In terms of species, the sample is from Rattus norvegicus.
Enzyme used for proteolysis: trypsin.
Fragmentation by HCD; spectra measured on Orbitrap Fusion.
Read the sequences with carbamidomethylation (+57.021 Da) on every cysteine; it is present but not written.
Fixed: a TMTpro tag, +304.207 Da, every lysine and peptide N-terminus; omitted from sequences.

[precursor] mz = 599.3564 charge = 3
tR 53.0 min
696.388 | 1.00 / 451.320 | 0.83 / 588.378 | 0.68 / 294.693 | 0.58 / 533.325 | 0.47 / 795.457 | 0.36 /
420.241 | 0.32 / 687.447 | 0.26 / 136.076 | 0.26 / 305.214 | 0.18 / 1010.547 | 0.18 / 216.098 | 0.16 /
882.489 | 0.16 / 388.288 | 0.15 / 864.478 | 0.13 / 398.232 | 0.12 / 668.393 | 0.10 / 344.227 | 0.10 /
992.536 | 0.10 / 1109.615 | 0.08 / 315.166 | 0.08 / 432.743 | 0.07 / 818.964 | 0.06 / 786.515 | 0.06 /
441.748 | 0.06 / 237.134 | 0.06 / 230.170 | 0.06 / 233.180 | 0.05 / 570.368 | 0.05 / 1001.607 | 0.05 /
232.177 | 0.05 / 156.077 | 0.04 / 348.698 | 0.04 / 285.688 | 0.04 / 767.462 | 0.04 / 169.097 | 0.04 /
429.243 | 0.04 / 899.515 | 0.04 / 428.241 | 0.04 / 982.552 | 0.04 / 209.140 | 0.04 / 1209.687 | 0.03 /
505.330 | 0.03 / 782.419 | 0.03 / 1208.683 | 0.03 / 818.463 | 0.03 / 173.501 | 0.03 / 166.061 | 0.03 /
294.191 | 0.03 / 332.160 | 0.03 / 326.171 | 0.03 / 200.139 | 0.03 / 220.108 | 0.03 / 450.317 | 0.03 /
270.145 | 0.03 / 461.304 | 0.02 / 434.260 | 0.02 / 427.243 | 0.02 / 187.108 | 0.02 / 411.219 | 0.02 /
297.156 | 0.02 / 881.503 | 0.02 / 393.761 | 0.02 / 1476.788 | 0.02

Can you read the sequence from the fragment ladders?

Precursor record: m/z 599.3564 | charge 3+ | neutral mass 1795.047 Da.

Reading from the C-terminal end, the y series starts at water plus a proton (19.018):
y1 451.320: +432.302 = K(+304.21)
y2 588.378: +137.058 = H
y3 687.447: +99.069 = V
y4 786.515: +99.068 = V
y6 1001.607: +215.092 = a gap that could be N + T, or Q + S
Gap between the last y ion and the whole peptide (MH+): 794.45 = a stretch that the mass alone does not identify

b ladder, read from the N-terminal end, beginning with a proton (1.007):
b1 420.241: +419.234 = D with the terminal +304.21
b2 533.325: +113.084 = L/I
b3 696.388: +163.063 = Y
b4 795.457: +99.069 = V
b5 882.489: +87.032 = S
b6 1010.547: +128.058 = Q
b7 1109.615: +99.068 = V
b8 1208.683: +99.068 = V
Step from the final b ion to the whole peptide (MH+ - H2O): 569.36 = a gap that could be H + K(+304.21)

Matched to DLYVSQVVHK, 1795.049 Da calc. Caveat: nothing in these steps tells L from I.

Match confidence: 0.99
Interpreted peaks: 696.39 -> b(3); 451.32 -> y(1); 588.38 -> y(2); 294.69 -> y(2)(2+); 533.33 -> b(2); 795.46 -> b(4); 420.24 -> b(1); 687.45 -> y(3); 136.08 -> imm Y; 305.21 -> tag ion; 1010.55 -> b(6); 216.10 -> internal SQ; 882.49 -> b(5); 864.48 -> b(5)-H2O; 668.39 -> a(3); 344.23 -> y(3)(2+); 992.54 -> b(6)-H2O; 1109.62 -> b(7); 315.17 -> internal VSQ; 786.52 -> y(4); 237.13 -> internal VH; 570.37 -> y(2)-H2O; 1001.61 -> y(6); 767.46 -> a(4); 169.10 -> internal VS-H2O; 982.55 -> a(6); 209.14 -> internal VH-CO; 1209.69 -> b(8)+i; 505.33 -> a(2); 1208.68 -> b(8); 187.11 -> internal VS; 297.16 -> internal VSQ-H2O; 393.76 -> y(4)(2+)